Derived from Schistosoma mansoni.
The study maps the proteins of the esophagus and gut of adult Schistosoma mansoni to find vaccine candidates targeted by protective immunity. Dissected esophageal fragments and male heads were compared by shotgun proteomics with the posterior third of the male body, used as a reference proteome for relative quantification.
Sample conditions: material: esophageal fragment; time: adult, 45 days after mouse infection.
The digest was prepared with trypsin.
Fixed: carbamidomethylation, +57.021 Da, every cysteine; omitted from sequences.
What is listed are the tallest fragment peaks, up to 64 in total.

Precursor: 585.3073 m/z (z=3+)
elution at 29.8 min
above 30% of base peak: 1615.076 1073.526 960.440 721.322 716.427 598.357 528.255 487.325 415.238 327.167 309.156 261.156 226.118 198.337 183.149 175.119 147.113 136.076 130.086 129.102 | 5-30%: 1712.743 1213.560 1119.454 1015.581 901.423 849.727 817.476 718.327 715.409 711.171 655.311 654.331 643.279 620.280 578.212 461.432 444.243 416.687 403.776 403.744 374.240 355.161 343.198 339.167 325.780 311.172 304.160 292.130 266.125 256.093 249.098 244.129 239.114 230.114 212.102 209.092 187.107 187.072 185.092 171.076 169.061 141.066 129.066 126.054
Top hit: EGSVQHTPTTTQLINK, 0.99
Elemental formula: C74H124N22O27
Calculated monoisotopic mass: 1752.9006 Da
Cleavages seen: 8 of 15
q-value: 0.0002
Species: Schistosoma mansoni
Observed mass: 1752.900 Da
Peak annotations: 129.102 -> y1-H2O, 130.086 -> y1-NH3, 147.113 -> y1, 169.061 -> b2-H2O, 187.072 -> b2, 244.129 -> y2-NH3, 256.093 -> b3-H2O, 261.156 -> y2, 343.198 -> TQL internal, 355.161 -> b4-H2O, 374.240 -> y3, 444.243 -> TTQL internal, 487.325 -> y4, 598.357 -> y5-NH3, 620.280 -> b6-H2O, 716.427 -> y6, 721.322 -> b7-H2O, 817.476 -> y7, 1015.581 -> y9